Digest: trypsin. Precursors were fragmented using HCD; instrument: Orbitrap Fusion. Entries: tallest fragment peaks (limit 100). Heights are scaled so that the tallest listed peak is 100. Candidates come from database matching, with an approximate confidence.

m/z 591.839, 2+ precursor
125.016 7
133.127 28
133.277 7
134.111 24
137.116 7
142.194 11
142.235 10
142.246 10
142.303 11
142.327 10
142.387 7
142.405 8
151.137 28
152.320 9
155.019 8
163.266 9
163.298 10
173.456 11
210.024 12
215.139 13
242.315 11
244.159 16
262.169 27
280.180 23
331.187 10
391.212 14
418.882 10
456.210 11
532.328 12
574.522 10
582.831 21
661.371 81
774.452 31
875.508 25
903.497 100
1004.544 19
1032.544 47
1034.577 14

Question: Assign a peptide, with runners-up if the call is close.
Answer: {"IR[+6.0201]QQEIEEK[+4.0251]": "near certain, 99%"}

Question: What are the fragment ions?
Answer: y1+ 151.137; y2+ 280.180; b4+ 532.328; b5+ 661.371; b5++ 331.187; b6+ 774.452; b7+ 903.497; b8+ 1032.544; y1-H2O+ 133.127; y1-NH3+ 134.111; y2-H2O+ 262.169; y3-H2O+ 391.212; a7+ 875.508; a8+ 1004.544; p-H2O++ 582.831

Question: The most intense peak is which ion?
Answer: At m/z 903.497: b7+, corresponding to the first 7 residues (IRQQEIE), charge 1+.

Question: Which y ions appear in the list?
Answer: y1 and y2.

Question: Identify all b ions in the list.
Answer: b4, b5, b6, b7 and b8.

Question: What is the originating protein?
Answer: Arginine and glutamate-rich protein 1 (ARGLU1, Q9NWB6), residues 116 to 124.